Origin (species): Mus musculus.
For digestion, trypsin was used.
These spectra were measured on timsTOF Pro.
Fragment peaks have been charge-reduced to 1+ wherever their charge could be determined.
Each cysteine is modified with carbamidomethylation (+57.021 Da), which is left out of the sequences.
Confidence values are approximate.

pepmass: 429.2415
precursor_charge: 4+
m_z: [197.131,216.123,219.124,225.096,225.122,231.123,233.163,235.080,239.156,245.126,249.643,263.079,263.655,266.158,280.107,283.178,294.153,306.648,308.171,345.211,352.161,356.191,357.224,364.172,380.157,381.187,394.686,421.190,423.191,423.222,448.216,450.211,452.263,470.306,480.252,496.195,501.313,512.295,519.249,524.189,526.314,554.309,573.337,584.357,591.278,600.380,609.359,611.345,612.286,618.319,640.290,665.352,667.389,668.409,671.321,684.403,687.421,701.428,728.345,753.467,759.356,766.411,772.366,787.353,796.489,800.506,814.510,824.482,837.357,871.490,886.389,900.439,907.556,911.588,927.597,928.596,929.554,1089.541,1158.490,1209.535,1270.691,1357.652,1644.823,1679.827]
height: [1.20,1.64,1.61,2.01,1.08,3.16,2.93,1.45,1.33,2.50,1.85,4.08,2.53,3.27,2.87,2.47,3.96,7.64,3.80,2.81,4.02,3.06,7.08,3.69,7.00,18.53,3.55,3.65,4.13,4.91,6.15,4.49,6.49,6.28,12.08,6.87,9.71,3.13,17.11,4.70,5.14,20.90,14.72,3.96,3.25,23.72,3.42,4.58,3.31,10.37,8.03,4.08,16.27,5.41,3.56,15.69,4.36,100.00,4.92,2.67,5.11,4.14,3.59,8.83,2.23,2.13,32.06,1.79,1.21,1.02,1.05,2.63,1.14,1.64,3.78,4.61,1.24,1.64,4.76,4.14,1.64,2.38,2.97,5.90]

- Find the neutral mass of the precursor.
  With 1.00728 as the proton mass, (m/z − 1.00728) × 4 = 1712.937 Da.

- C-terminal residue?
  Lysine, i.e. K.

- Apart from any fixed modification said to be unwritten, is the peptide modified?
  Negative.

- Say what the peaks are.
  345.211 [y3+ +PTK], 501.313 [y4+ +R], 600.380 [y5+ +V], 701.428 [y6+ +T], 814.510 [y7+ +I], 927.597 [y8+ +L], 667.389 [y11++ +VCF], 266.158 [b2+ +KH], 381.187 [b3+ +D], 480.252 [b4+ +V], 640.290 [b5+ +C], 787.353 [b6+ +F], 900.439 [b7+ +L], 684.403 [y6-NH3+], 452.263 [a4+], 612.286 [a5+], 759.356 [a6+], 352.161 [internal HDV], 357.224 [internal TVR], 421.190 [internal CFL], 470.306 [internal ITVR]

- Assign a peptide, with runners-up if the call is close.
  KHDVCFLITVRPTK (prob. 99%)

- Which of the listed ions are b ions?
  b2, b3, b4, b5, b6 and b7.

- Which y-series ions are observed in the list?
  y3, y4, y5, y6, y7, y8 and y11.

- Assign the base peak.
  The ion at m/z 701.428 is y6+, corresponding to the last 6 residues (TVRPTK), charge 1+.

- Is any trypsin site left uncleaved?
  Missed cleavages: 1; C-terminal to K1.